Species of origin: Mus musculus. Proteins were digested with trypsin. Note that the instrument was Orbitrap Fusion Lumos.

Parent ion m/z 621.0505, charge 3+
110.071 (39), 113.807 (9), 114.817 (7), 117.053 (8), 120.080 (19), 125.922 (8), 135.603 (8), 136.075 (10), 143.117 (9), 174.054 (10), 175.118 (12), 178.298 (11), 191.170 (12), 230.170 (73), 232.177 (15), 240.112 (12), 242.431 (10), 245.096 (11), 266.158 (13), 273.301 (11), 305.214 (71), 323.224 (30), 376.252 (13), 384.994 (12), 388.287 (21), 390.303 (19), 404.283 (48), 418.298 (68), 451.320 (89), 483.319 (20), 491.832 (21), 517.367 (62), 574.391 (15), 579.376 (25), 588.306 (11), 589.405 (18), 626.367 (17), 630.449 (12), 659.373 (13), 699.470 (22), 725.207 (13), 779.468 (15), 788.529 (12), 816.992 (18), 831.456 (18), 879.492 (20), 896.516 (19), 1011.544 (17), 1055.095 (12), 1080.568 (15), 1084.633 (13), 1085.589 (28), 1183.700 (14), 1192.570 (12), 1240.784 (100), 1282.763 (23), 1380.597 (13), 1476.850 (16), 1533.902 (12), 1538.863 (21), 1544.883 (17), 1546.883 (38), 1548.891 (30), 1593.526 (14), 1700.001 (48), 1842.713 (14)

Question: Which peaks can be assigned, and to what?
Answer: y1 = 451.320, intact tag = 305.214, b1 = 418.298, y2 = 579.376, b5 = 1282.763, y4-NH3 = 879.492, b3^2 = 483.319, a1 = 390.303, y4 = 896.516, y5 = 1011.544, b4 = 1183.700

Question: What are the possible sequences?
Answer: (+304.21)-LK(+304.21)DW(+31.99)VQK(+304.21) (fairly confident, 90%)

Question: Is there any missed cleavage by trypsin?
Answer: 1 missed, following K2.

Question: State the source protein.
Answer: Acetyl-CoA carboxylase 2 (Acacb, E9Q4Z2), residues 1011 to 1017.

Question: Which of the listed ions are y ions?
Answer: y1, y2, y4 and y5.

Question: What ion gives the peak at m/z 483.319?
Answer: m/z 483.319 is identified as b3^2, representing the first 3 residues (LKD), charge 2+.